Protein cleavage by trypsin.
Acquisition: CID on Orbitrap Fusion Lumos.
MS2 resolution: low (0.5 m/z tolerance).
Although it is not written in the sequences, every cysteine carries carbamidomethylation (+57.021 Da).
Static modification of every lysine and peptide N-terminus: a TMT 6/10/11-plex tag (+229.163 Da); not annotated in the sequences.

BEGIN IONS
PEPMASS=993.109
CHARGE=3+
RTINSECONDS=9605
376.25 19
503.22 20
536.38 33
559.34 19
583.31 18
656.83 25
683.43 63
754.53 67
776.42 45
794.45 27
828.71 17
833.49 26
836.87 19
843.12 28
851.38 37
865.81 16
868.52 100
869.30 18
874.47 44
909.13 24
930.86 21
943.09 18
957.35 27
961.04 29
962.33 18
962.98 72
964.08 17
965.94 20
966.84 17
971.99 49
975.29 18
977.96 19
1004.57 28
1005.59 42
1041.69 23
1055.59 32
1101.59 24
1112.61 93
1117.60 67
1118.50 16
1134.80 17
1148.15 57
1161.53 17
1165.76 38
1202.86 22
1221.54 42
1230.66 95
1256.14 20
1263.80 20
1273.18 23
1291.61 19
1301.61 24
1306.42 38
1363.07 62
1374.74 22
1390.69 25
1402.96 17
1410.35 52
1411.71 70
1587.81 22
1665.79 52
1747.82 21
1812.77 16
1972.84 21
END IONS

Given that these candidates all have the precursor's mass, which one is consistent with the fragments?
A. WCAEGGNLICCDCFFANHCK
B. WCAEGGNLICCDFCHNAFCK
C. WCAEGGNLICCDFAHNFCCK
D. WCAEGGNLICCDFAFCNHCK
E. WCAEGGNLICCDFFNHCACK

Option: B; peptide: WCAEGGNLICCDFCHNAFCK.

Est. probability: 99%
Assignments:
868.52 → y(5)
1230.66 → b(9)
1112.61 → b(16) 2+
1117.60 → b(8)
754.53 → y(4)
683.43 → y(3)
1148.15 → b(17) 2+
1665.79 → b(12)
776.42 → b(4)
874.47 → y(11) 2+
1221.54 → b(18) 2+
1005.59 → y(6)
1165.76 → y(7) or y(17) 2+
536.38 → y(2)
1055.59 → b(15) 2+
1004.57 → b(7)
794.45 → y(10) 2+
833.49 → b(5)
1390.69 → b(10)
656.83 → y(8) 2+
1101.59 → y(16) 2+
1301.61 → b(19) 2+
1587.81 → y(10)
930.86 → y(12) 2+
1747.82 → y(11)
1972.84 → b(14)
376.25 → y(1)
977.96 → b(14)-H2O 2+
559.34 → b(8) 2+ or b(2)-NH3
583.31 → y(7) 2+ or y(11) 3+
1812.77 → b(13)
1118.50 → b(8) M+1